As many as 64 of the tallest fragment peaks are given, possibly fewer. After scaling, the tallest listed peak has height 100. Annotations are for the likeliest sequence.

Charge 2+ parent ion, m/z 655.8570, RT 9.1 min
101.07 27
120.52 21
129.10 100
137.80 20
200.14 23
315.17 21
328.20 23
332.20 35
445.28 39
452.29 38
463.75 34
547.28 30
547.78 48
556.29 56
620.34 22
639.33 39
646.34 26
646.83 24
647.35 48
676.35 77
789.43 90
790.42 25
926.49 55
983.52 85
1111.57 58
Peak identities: 676.35 -> y6; 789.43 -> y7 +L; 926.49 -> y8 +H; 463.75 -> y8²⁺; 983.52 -> y9 +G; 1111.57 -> y10 +Q; 556.29 -> y10²⁺; 620.34 -> y11²⁺ +K; 200.14 -> b2 +AK; 328.20 -> b3 +Q; 547.28 -> y10-H2O²⁺; 547.78 -> y10-NH3²⁺; 647.35 -> p-NH3²⁺; 101.07 -> immonium Q
Possible peptides:
* AKQGHLAEVMAR	0.99
Calculated monoisotopic mass: 1309.6925 Da
Residues whose order the peaks leave open: A7-R12

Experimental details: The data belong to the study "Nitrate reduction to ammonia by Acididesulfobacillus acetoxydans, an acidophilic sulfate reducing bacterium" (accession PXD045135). Source species: Acididesulfobacillus acetoxydans. Recorded for this sample: strain: DSM 29876; material: cells; medium: anoxic basal medium with glycerol and yeast extract; time: mid-exponential phase; treatment: sulfate as electron acceptor (20 mM sulfate). Protein cleavage by trypsin. Fragment spectra were generated by HCD and measured on Orbitrap Exploris 480.